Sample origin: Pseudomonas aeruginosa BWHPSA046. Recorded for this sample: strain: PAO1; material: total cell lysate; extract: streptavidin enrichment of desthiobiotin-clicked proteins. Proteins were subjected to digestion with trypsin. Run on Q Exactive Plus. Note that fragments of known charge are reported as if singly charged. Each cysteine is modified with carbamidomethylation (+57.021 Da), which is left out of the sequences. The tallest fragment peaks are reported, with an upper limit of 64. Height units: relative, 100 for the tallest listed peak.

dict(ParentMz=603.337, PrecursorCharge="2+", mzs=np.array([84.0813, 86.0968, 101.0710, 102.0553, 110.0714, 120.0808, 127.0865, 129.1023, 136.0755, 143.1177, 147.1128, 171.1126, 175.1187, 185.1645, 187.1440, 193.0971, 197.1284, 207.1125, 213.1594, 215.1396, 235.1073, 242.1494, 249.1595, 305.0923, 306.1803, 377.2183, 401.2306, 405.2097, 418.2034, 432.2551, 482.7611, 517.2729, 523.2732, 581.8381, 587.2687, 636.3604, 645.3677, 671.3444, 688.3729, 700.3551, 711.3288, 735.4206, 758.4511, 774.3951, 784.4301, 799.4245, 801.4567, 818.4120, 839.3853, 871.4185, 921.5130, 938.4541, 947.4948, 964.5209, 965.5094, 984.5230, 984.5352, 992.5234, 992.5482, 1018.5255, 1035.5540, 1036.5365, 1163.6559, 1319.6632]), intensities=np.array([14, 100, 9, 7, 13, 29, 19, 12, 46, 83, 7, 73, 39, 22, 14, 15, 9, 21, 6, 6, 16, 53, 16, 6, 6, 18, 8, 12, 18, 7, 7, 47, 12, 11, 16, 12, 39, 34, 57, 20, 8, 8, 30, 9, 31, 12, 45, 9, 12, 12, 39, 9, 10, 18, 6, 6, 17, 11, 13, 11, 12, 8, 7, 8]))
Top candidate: GLAYIK[Carbamyl]VNER
Estimated confidence: very likely, 90%
Alternatives: none close
Mods: carbamylation on K6; Chemical formula: C53H88N16O16; Theoretical neutral mass: 1204.6564 Da; Bond coverage: 7 of 9; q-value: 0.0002; Residues whose order the peaks leave open: G1-L2, N8-E9
Annotation: 86.0968 Imm-L/I, 102.0553 Imm-E, 136.0755 Imm-Y, 143.1177 a2, 171.1126 b2, 175.1187 y1, 207.1125 int AY-CO, 235.1073 int AY, 242.1494 b3, 377.2183 a4, 401.2306 y6 2+, 405.2097 b4, 418.2034 y3, 482.7611 y7 2+, 517.2729 y4, 671.3444 y5-NH3, 688.3729 y5, 784.4301 y6-NH3, 801.4567 y6, 947.4948 y7-NH3, 964.5209 y7, 1018.5255 y8-NH3, 1035.5540 y8